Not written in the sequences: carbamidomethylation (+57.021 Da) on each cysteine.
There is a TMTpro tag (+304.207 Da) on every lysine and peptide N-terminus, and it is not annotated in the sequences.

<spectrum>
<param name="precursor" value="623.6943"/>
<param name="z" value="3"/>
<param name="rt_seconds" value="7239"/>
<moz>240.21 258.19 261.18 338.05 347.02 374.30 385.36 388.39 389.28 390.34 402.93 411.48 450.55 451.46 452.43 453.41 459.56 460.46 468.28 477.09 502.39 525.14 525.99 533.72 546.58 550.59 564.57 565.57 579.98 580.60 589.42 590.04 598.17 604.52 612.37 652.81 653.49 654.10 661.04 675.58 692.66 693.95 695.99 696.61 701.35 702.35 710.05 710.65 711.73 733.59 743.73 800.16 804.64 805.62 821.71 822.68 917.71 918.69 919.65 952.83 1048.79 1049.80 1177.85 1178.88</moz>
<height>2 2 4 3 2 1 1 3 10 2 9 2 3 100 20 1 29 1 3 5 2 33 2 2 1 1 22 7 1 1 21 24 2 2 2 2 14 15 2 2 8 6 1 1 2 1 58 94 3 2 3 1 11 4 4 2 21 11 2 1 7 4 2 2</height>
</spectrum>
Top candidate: AEVEAIMEQLK (prob. 0.99)
Elemental formula: C70[13C]14H143N15[15N]4O25S; Calculated monoisotopic mass: 1868.0574 Da; Precursor error: +1.9 ppm; Intensity explained: 64%; Backbone bonds with an ion: 7 of 10; Residues the ladder does not order: A1-V3, E4-A5
Interpreted peaks: 402.93 b5^2, 411.48 y4^2, 450.55 b6-18^2, 451.46 y1, 452.43 y1 13C, 459.56 b6^2, 477.09 y5^2, 525.14 b7^2, 564.57 y2, 565.57 y2 13C, 589.42 b8^2, 604.52 b3, 653.49 b9^2, 675.58 y3-17, 692.66 y3, 710.05 b10^2, 804.64 b5, 805.62 b5 13C, 821.71 y4, 822.68 y4 13C, 917.71 b6, 918.69 b6 13C, 1177.85 b8, 1178.88 b8 13C

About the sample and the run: Species: Homo sapiens. The peptides result from digestion with trypsin. Fragmented by CID. Fragment tolerance: 0.5 m/z.